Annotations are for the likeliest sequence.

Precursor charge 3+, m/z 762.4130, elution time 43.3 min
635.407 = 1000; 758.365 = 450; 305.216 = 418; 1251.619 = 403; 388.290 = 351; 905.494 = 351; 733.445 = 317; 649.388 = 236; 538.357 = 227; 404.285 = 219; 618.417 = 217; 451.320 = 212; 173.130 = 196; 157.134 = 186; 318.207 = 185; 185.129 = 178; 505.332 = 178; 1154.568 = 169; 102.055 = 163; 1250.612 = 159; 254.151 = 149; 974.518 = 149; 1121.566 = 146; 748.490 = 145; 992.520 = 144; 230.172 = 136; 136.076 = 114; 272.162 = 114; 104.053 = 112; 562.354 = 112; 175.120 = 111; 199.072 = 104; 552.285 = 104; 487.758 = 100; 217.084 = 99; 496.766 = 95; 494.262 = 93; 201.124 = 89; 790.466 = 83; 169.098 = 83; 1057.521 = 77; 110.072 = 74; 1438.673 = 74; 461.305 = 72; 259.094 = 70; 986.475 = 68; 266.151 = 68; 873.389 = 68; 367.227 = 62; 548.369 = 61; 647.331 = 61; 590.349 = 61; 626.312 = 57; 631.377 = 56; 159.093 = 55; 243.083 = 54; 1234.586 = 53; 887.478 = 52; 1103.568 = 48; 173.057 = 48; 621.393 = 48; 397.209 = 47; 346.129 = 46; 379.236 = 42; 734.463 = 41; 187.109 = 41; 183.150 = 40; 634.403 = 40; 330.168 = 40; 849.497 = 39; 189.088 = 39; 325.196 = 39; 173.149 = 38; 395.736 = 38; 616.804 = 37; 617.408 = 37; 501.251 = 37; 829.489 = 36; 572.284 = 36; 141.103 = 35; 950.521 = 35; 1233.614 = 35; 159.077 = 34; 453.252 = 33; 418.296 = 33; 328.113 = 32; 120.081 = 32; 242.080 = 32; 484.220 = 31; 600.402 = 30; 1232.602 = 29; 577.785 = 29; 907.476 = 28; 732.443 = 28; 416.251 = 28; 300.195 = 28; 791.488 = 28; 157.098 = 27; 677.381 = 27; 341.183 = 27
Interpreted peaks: {"451.32": "y1 +K[TMTpro]", "538.36": "y2 +S", "635.41": "y3 +P", "318.21": "y3++", "748.49": "y4 +I", "404.29": "b1 +[TMTpro]-V", "505.33": "b2 +T", "618.42": "b3 +L", "733.45": "b4 +D", "790.47": "b5 +G", "905.49": "b6 +D", "992.52": "b7 +S", "1121.57": "b8 +E", "1250.61": "b9 +E", "1438.67": "b11 +MG", "600.40": "b3-H2O", "887.48": "b6-H2O", "974.52": "b7-H2O", "1103.57": "b8-H2O", "1232.60": "b9-H2O", "330.17": "internal-TLD", "102.06": "immonium E", "104.05": "immonium M", "305.22": "cleaved tag", "1233.61": "b9-H2O isotope"}
ID: [TMTpro]-VTLDGDSEEMGVIPSK[TMTpro] 0.99
PTMs: a TMTpro tag on the N-terminus and a TMTpro tag on K16
Chemical formula: C86[13C]14H167N19[15N]4O34S
Calculated mass: 2284.2118 Da
Precursor error: +2.4 ppm
Share of listed intensity explained: 44%
Bond coverage: 14 of 15
Species: Mus musculus
Measured neutral mass: 2284.217 Da

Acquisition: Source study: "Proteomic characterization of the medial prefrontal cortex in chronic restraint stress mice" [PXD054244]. The sample analysed here came from Mus musculus. Enzyme: trypsin. Data were collected on Orbitrap Fusion Lumos.